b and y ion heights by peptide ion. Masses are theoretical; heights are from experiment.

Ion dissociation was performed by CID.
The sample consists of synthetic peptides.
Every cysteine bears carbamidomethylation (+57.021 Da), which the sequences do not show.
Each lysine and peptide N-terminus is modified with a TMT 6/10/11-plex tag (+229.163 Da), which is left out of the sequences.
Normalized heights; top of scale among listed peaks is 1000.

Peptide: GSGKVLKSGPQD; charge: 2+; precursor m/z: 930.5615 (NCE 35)
mass=359.156;height=13 [y_3]
mass=500.831;height=26 [b_6^2]
mass=679.460;height=697 [b_7^2]
mass=715.443;height=26 [y_9^2]
mass=722.976;height=276 [b_8^2]
mass=743.953;height=79 [y_10^2]
mass=751.487;height=421 [b_9^2]
mass=787.469;height=118 [y_11^2]
mass=788.503;height=184 [b_4]
mass=800.013;height=53 [b_10^2]
mass=860.468;height=250 [y_6]
mass=864.043;height=1000 [b_11^2]
mass=887.571;height=250 [b_5]
mass=973.552;height=158 [y_7]
mass=1000.656;height=224 [b_6]
mass=1072.620;height=92 [y_8]
mass=1357.913;height=53 [b_7]
mass=1429.878;height=13 [y_9]
mass=1444.945;height=26 [b_8]
mass=1486.899;height=26 [y_10]
mass=1501.967;height=26 [b_9]
mass=1573.931;height=26 [y_11]

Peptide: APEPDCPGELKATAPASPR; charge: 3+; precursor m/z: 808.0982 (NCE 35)
mass=272.172;height=20 [y_2]
mass=301.207;height=130 [b_1]
mass=359.204;height=20 [y_3]
mass=527.294;height=260 [y_5]
mass=564.340;height=50 [y_9^2]
mass=598.331;height=60 [y_6]
mass=620.882;height=150 [y_10^2]
mass=685.404;height=30 [y_11^2]
mass=699.378;height=80 [y_7]
mass=713.914;height=90 [y_12^2]
mass=739.382;height=420 [b_5]
mass=762.441;height=160 [y_13^2]
mass=770.416;height=130 [y_8]
mass=826.940;height=110 [b_11^2]
mass=842.456;height=1000 [y_14^2]
mass=862.458;height=80 [b_12^2]
mass=899.413;height=100 [b_6]
mass=899.970;height=30 [y_15^2]
mass=912.982;height=70 [b_13^2]
mass=948.500;height=800 [b_14^2]
mass=1013.017;height=10 [y_17^2]
mass=1032.545;height=50 [b_16^2]
mass=1053.487;height=10 [b_8]
mass=1061.544;height=970 [y_18^2]
mass=1076.061;height=50 [b_17^2]
mass=1124.588;height=70 [b_18^2]
mass=1127.673;height=40 [y_9]
mass=1182.530;height=50 [b_9]
mass=1240.757;height=30 [y_10]
mass=1295.614;height=10 [b_10]
mass=1369.800;height=20 [y_11]
mass=1426.822;height=10 [y_12]
mass=1523.874;height=20 [y_13]

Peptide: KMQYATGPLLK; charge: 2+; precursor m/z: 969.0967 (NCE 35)
mass=376.276;height=900 [y_1]
mass=489.360;height=430 [y_2]
mass=540.817;height=70 [b_5^2]
mass=587.428;height=700 [b_1]
mass=591.341;height=90 [b_6^2]
mass=602.444;height=20 [y_3]
mass=610.366;height=80 [y_9^2]
mass=619.852;height=180 [b_7^2]
mass=668.378;height=90 [b_8^2]
mass=675.886;height=100 [y_10^2]
mass=699.497;height=450 [y_4]
mass=718.469;height=300 [b_2]
mass=724.920;height=860 [b_9^2]
mass=756.518;height=780 [y_5]
mass=781.462;height=380 [b_10^2]
mass=846.527;height=510 [b_3]
mass=857.566;height=580 [y_6]
mass=928.603;height=490 [y_7]
mass=1009.591;height=440 [b_4]
mass=1080.628;height=560 [b_5]
mass=1091.666;height=370 [y_8]
mass=1181.675;height=420 [b_6]
mass=1219.725;height=270 [y_9]
mass=1238.697;height=400 [b_7]
mass=1335.750;height=20 [b_8]
mass=1350.765;height=650 [y_10]
mass=1448.834;height=420 [b_9]
mass=1561.918;height=1000 [b_10]

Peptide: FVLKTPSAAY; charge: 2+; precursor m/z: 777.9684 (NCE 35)
mass=377.239;height=160 [b_1]
mass=476.307;height=170 [b_2]
mass=508.240;height=60 [y_5]
mass=524.352;height=220 [b_5^2]
mass=572.878;height=60 [b_6^2]
mass=589.391;height=130 [b_3]
mass=609.288;height=30 [y_6]
mass=616.394;height=290 [b_7^2]
mass=651.913;height=800 [b_8^2]
mass=687.431;height=1000 [b_9^2]
mass=946.649;height=130 [b_4]
mass=966.546;height=170 [y_7]
mass=1047.697;height=160 [b_5]
mass=1079.630;height=170 [y_8]
mass=1144.749;height=10 [b_6]
mass=1178.698;height=160 [y_9]

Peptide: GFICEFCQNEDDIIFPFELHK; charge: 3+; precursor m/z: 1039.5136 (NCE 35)
mass=376.276;height=157 [y_1]
mass=434.260;height=78 [b_2]
mass=451.768;height=39 [y_5^2]
mass=500.295;height=314 [y_6^2]
mass=513.335;height=255 [y_2]
mass=547.344;height=235 [b_3]
mass=573.829;height=216 [y_7^2]
mass=626.419;height=137 [y_3]
mass=630.371;height=98 [y_8^2]
mass=686.913;height=59 [y_9^2]
mass=707.375;height=137 [b_4]
mass=744.427;height=118 [y_10^2]
mass=755.461;height=98 [y_4]
mass=801.940;height=39 [y_11^2]
mass=836.417;height=235 [b_5]
mass=866.461;height=39 [y_12^2]
mass=923.483;height=39 [y_13^2]
mass=983.486;height=412 [b_6]
mass=999.582;height=1000 [y_6]
mass=1143.516;height=255 [b_7]
mass=1146.651;height=569 [y_7]
mass=1259.735;height=255 [y_8]
mass=1271.575;height=235 [b_8]
mass=1285.598;height=20 [y_18^2]
mass=1342.140;height=20 [y_19^2]
mass=1371.132;height=78 [b_20^2]
mass=1372.819;height=59 [y_9]
mass=1385.618;height=78 [b_9]
mass=1487.846;height=20 [y_10]
mass=1514.661;height=59 [b_10]
mass=1602.873;height=39 [y_11]
mass=1629.688;height=78 [b_11]
mass=1744.714;height=98 [b_12]
mass=1857.798;height=78 [b_13]
mass=1970.883;height=98 [b_14]